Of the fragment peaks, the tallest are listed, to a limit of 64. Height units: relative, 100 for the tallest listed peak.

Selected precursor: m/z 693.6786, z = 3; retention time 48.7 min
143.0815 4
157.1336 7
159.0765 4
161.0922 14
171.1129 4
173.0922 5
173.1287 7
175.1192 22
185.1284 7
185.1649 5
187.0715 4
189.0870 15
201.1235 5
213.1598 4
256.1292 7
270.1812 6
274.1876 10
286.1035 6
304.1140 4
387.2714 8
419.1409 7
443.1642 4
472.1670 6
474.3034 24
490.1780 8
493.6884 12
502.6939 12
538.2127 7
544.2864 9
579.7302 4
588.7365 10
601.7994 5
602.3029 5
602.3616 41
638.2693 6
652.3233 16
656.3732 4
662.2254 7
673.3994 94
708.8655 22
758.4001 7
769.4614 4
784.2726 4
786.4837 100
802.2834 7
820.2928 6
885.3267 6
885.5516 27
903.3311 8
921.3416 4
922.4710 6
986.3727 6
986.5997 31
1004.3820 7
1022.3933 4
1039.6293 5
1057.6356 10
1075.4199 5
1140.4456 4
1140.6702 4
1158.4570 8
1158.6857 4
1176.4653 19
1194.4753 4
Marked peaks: 175.1192 = y1 +R, 274.1876 = y2 +V, 387.2714 = y3 +I, 474.3034 = y4 +S, 602.3616 = y5 +Q, 673.3994 = y6 +A, 786.4837 = y7 +L, 885.5516 = y8 +V, 986.5997 = y9 +T, 1057.6356 = y10 +A, 1158.6857 = y11 +T, 189.0870 = b2 +TS, 304.1140 = b3 +D, 419.1409 = b4 +N(deam), 490.1780 = b5 +A, 662.2254 = b7 +GD, 820.2928 = b9 +GT, 921.3416 = b10 +T, 1022.3933 = b11 +T, 1194.4753 = b13 +AT, 656.3732 = y6-NH3, 769.4614 = y7-NH3, 1039.6293 = y10-H2O, 1140.6702 = y11-H2O, 758.4001 = y15-NH3^2, 286.1035 = b3-H2O, 472.1670 = b5-H2O, 802.2834 = b9-H2O, 903.3311 = b10-H2O, 1004.3820 = b11-H2O, 1075.4199 = b12-H2O, 1176.4653 = b13-H2O, 161.0922 = a2, 157.1336 = internal LA-CO, 159.0765 = internal GT, 173.0922 = internal TA, 173.1287 = internal TV-CO, 185.1284 = internal LA, 185.1649 = internal VL-CO, 187.0715 = internal N(deam)A, 201.1235 = internal TV, 213.1598 = internal VL
Top candidate: TSDN(deam)AGDGTTTATVLAQSIVR (99%)
Modified residues: deamidation on N4; Molecular formula: C84H143N25O36; Error: +0.6 ppm; Explained intensity: 78%; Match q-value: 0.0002; Protein's organism: Cupriavidus necator; Measured neutral mass: 2078.014 Da; Residues whose order the peaks leave open: T1-S2, G6-D7, G8-T9

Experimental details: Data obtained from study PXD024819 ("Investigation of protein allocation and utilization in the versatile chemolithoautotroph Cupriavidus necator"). Species of origin: Cupriavidus necator H16. Experimental condition: strain: H16 (DSM 428); genome: GCA_000009285.2; material: whole cells; setting: chemostat steady state; medium: minimal medium, ammonium limitation (fructose carbon source); dilution rate: 0.25 per hour. Protease for the digest: trypsin. The fragmentation method was HCD, and the measurements were made on Q Exactive HF.